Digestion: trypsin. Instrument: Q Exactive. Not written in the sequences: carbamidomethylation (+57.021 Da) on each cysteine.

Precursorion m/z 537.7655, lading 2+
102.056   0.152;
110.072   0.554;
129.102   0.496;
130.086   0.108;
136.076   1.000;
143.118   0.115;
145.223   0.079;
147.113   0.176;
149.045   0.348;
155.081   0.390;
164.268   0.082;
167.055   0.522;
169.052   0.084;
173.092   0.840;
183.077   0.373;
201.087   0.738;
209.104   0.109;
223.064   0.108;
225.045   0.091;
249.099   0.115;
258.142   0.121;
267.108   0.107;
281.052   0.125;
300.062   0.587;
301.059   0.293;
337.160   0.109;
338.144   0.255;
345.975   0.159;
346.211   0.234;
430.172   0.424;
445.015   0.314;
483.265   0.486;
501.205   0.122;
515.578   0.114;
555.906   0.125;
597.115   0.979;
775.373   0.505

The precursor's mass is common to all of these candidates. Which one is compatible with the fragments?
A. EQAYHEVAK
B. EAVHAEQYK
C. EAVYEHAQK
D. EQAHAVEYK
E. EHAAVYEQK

Which one? C, EAVYEHAQK. Tally of matched b and y ions: 1 for A, 3 for B, 5 for C, 1 for D and 3 for E.

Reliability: secure
Annotated peaks: 102.056 a1, 110.072 immonium H, 129.102 y1-18, 130.086 y1-17, 136.076 immonium Y, 147.113 y1, 173.092 a2, 183.077 b2-18, 201.087 b2, 209.104 int(HA), 249.099 int(EH-18), 258.142 y2-17, 267.108 int(EH), 337.160 int(HAQ), 338.144 int(EHA), 346.211 y3, 430.172 int(YEH), 483.265 y4, 775.373 y6